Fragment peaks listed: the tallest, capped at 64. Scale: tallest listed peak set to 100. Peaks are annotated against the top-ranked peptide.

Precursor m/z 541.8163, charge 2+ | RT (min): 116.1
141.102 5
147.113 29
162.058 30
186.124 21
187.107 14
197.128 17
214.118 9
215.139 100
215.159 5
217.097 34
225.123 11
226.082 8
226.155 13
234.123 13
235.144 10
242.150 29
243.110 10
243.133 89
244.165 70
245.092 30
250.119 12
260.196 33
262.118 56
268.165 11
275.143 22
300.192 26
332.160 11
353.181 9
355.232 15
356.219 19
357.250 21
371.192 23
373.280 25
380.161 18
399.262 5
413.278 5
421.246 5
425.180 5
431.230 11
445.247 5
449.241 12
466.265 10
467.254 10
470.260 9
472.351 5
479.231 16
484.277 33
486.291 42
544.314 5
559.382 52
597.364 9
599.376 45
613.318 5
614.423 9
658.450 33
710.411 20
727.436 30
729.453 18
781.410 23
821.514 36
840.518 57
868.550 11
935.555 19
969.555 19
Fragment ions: 147.113 y1 +K, 260.196 y2 +L, 373.280 y3 +I, 472.351 y4 +V, 559.382 y5 +S, 658.450 y6 +V, 821.514 y7 +Y, 935.555 y8 +N, 262.118 b2 +FN, 425.180 b3 +Y, 245.092 b2-NH3, 234.123 a2, 300.192 int. SVI, 399.262 int. VSVI, 413.278 int. SVIL, 449.241 int. YVSV
Top candidate: FNYVSVILK
Chance of being right: 99%
Monoisotopic mass: 1081.6172 Da; Precursor error: +0.8 ppm; Bonds covered: 8 of 8; Observed mass: 1081.618 Da; Stretches of unproven order: none
Likely co-fragmented peptide: LELQIELPK, 2+, precursor 541.83. Ions: 243.133 b2, 244.165 y2, 356.219 b3, 357.250 y3, 484.277 b4, 486.291 y4, 597.364 b5, 599.376 y5, 727.436 y6, 840.518 y7, 969.555 y8

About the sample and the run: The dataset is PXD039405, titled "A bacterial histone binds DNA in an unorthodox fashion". The digest was prepared with trypsin. The fragments were produced by HCD.